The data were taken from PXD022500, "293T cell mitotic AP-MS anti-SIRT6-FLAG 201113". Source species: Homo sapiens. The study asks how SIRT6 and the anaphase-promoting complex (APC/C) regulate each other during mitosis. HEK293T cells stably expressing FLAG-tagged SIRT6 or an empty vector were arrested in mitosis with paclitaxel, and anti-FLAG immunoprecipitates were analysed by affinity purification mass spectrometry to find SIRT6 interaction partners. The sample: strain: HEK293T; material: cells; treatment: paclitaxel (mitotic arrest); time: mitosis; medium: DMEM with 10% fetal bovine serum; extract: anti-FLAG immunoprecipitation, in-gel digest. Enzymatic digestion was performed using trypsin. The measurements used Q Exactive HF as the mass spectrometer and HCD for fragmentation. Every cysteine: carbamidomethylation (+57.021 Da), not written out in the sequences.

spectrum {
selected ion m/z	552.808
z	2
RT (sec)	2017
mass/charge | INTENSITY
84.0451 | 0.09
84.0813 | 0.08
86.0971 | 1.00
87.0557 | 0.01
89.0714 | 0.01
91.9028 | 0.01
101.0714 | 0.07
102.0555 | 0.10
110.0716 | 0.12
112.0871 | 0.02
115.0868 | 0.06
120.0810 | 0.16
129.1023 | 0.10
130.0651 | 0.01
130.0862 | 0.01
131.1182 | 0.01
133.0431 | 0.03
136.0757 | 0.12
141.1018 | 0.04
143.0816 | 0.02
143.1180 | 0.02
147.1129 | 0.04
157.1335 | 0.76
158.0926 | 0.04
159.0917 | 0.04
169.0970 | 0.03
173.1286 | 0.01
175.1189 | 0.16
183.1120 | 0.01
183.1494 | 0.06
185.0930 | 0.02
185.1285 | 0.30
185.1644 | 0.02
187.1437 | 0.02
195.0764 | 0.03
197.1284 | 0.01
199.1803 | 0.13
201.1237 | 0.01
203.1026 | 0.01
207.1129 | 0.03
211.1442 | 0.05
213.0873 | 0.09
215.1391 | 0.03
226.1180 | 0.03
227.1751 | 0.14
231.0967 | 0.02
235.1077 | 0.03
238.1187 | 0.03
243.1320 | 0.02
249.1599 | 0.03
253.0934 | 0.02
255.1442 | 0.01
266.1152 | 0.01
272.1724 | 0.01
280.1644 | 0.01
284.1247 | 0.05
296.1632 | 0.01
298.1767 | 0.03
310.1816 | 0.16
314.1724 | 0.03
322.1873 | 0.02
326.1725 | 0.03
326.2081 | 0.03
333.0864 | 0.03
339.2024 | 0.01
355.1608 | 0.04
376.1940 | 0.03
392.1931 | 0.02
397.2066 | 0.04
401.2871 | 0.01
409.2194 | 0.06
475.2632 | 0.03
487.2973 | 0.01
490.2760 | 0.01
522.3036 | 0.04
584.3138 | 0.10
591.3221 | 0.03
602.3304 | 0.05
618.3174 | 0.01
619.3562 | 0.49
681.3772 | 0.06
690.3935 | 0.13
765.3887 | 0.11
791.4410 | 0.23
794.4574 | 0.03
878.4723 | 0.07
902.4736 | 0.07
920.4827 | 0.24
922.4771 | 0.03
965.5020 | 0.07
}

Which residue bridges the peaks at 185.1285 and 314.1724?
That is a gap of 129.0439, so it matches glutamate (E) (residue mass 129.0426).

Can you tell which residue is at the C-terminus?
It is arginine (R).

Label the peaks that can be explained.
y1 at 175.1189; y2 at 322.1873; y3 at 409.2194; y4 at 522.3036; y5 at 619.3562; y5++ at 310.1816; y6 at 690.3935; y7 at 791.4410; y8 at 920.4827; b2 at 185.1285; b3 at 314.1724; y1-NH3 at 158.0926; y3-NH3 at 392.1931; y5-NH3 at 602.3304; y8-H2O at 902.4736; b3-H2O at 296.1632; b4-H2O at 397.2066; a2 at 157.1335; internal-AP-CO at 141.1018; internal-AP at 169.0970; internal-LS-CO at 173.1286; internal-LS-H2O at 183.1120; internal-PL-CO at 183.1494; internal-LS at 201.1237; internal-ET-CO at 203.1026; internal-SF-CO at 207.1129; internal-PL at 211.1442; internal-ET-H2O at 213.0873; internal-IE-CO at 215.1391; internal-ET at 231.0967; internal-SF at 235.1077; internal-IE at 243.1320; internal-PLS-H2O at 280.1644; internal-PLS at 298.1767; imm E-H2O at 84.0451; imm L/I at 86.0971; imm E at 102.0555; imm R-NH3 at 112.0871; imm F at 120.0810

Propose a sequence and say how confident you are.
  AIETAPLSFR, 99%

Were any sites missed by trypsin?
It has none.